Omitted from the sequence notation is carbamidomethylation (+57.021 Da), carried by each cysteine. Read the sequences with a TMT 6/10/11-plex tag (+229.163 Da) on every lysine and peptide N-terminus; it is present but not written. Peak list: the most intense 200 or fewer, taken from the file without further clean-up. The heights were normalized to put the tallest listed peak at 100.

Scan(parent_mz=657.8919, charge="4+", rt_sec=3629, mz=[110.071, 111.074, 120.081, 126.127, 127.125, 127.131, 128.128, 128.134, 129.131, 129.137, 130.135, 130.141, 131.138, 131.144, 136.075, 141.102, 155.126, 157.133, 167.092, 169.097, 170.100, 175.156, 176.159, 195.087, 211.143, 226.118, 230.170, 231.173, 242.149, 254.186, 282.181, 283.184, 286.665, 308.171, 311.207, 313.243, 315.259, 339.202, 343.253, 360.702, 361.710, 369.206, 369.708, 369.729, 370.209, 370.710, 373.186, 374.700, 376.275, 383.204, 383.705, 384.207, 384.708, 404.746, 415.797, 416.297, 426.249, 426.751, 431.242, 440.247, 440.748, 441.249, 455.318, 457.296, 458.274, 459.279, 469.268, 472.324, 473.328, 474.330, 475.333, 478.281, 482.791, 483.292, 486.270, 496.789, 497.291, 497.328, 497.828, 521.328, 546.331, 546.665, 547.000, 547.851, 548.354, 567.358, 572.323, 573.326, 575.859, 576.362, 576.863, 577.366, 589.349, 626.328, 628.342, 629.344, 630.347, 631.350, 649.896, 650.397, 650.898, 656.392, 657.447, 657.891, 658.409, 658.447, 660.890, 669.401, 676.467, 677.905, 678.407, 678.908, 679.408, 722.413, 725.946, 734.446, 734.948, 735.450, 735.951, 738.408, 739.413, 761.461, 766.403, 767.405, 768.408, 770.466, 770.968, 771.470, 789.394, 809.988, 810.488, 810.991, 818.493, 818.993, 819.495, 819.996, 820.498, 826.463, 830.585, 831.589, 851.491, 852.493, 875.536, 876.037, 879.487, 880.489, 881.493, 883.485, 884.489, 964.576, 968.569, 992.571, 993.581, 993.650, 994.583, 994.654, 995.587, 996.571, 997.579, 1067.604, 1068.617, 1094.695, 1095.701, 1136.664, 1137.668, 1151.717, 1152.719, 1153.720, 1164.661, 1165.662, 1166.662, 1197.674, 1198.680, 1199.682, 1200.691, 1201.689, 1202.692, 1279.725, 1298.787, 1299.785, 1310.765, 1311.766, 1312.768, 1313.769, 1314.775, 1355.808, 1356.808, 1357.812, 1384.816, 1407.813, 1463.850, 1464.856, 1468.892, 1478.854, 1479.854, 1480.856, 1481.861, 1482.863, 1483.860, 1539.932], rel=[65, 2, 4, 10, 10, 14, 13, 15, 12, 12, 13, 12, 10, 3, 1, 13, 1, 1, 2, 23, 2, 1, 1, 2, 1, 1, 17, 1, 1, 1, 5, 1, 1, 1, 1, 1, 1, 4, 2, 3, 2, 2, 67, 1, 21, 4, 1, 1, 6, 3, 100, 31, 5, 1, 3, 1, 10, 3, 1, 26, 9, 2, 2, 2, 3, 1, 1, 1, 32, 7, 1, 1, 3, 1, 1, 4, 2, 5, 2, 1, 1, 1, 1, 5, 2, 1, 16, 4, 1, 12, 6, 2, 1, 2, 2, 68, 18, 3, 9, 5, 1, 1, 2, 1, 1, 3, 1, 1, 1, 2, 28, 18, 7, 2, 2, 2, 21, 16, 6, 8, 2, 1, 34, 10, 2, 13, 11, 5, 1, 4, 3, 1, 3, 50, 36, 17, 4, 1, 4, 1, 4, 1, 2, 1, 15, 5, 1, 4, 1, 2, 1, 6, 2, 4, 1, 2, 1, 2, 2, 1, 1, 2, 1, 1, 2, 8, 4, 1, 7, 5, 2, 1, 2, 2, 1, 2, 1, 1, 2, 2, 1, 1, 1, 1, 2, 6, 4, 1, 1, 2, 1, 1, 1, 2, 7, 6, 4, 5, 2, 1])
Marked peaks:
| m/z | ion |
|---|---|
| 110.071 | immonium H |
| 111.074 | immonium H 13C |
| 120.081 | immonium F |
| 126.127 | reporter ion |
| 127.125 | reporter ion |
| 127.131 | reporter ion |
| 128.128 | reporter ion |
| 128.134 | reporter ion |
| 129.131 | reporter ion |
| 129.137 | reporter ion |
| 130.135 | reporter ion |
| 130.141 | reporter ion |
| 131.138 | reporter ion |
| 131.144 | reporter ion |
| 136.075 | immonium Y |
| 141.102 | PA-28 internal |
| 167.092 | GH-28 internal |
| 169.097 | PA internal |
| 170.100 | PA internal 13C |
| 195.087 | GH internal |
| 211.143 | IP internal |
| 230.170 | whole tag |
| 231.173 | whole tag 13C |
| 242.149 | ALG internal |
| 282.181 | IPA internal |
| 283.184 | IPA internal 13C |
| 308.171 | GHL internal |
| 315.259 | a1 |
| 339.202 | PALG internal |
| 343.253 | b1 |
| 374.700 | b5-18^2+ |
| 376.275 | y1 |
| 383.705 | b5^2+ |
| 384.207 | b5^2+ 13C |
| 384.708 | b5^2+ 13C2 |
| 415.797 | y3^2+ |
| 416.297 | y3^2+ 13C |
| 431.242 | b6-18^2+ |
| 440.247 | b6^2+ |
| 440.748 | b6^2+ 13C |
| 441.249 | b6^2+ 13C2 |
| 455.318 | y2-18 |
| 457.296 | b2 |
| 473.328 | y2 |
| 474.330 | y2 13C |
| 475.333 | y2 13C2 |
| 486.270 | PALGF internal |
| 496.789 | b7^2+ |
| 497.291 | b7^2+ 13C |
| 497.328 | y4^2+ |
| 497.828 | y4^2+ 13C |
| 521.328 | YK internal |
| 546.331 | y11^3+ |
| 546.665 | y11^3+ 13C |
| 547.000 | y11^3+ 13C2 |
| 547.851 | y5^2+ |
| 548.354 | y5^2+ 13C |
| 567.358 | y6-18^2+ |
| 572.323 | b3 |
| 573.326 | b3 13C |
| 576.362 | y6^2+ |
| 576.863 | y6^2+ 13C |
| 577.366 | y6^2+ 13C2 |
| 629.344 | b4 |
| 630.347 | b4 13C |
| 631.350 | b4 13C2 |
| 649.896 | y7^2+ |
| 650.397 | y7^2+ 13C |
| 650.898 | y7^2+ 13C2 |
| 657.891 | precursor^4+ |
| 669.401 | y8-18^2+ |
| 678.407 | y8^2+ |
| 678.908 | y8^2+ 13C |
| 679.408 | y8^2+ 13C2 |
| 725.946 | y9-18^2+ |
| 734.948 | y9^2+ |
| 735.450 | y9^2+ 13C |
| 735.951 | y9^2+ 13C2 |
| 738.408 | a5 |
| 739.413 | a5 13C |
| 761.461 | y10-18^2+ |
| 766.403 | b5 |
| 767.405 | b5 13C |
| 768.408 | b5 13C2 |
| 770.466 | y10^2+ |
| 770.968 | y10^2+ 13C |
| 771.470 | y10^2+ 13C2 |
| 809.988 | y11-18^2+ |
| 810.488 | y11-18^2+ 13C |
| 810.991 | y11-18^2+ 13C2 |
| 818.993 | y11^2+ |
| 819.495 | y11^2+ 13C |
| 819.996 | y11^2+ 13C2 |
| 820.498 | y11^2+ 13C3 |
| 830.585 | y3 |
| 831.589 | y3 13C |
| 851.491 | a6 |
| 852.493 | a6 13C |
| 875.536 | y12^2+ |
| 876.037 | y12^2+ 13C |
| 879.487 | b6 |
| 880.489 | b6 13C |
| 881.493 | b6 13C2 |
| 964.576 | a7 |
| 992.571 | b7 |
| 993.581 | b7 13C |
| 993.650 | y4 |
| 994.583 | b7 13C2 |
| 994.654 | y4 13C |
| 995.587 | b7 13C3 |
| 1094.695 | y5 |
| 1095.701 | y5 13C |
| 1151.717 | y6 |
| 1152.719 | y6 13C |
| 1153.720 | y6 13C2 |
| 1298.787 | y7 |
| 1299.785 | y7 13C |
| 1314.775 | precursor^2+ |
| 1355.808 | y8 |
| 1356.808 | y8 13C |
| 1357.812 | y8 13C2 |
| 1468.892 | y9 |
| 1539.932 | y10 |
Matches:
1. LNDGHLIPALGFGTYKPK [0.99]
PTMs: only the fixed ones
Monoisotopic mass: 2627.5408 Da
Precursor error: -0.9 ppm
Intensity explained: 82%
Bond coverage: 17 of 17
Stretches of unproven order: none

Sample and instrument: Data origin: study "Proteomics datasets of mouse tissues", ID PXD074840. Taxonomy: Mus musculus. enzyme=trypsin. Precursors were fragmented using HCD; instrument: Orbitrap Exploris 240.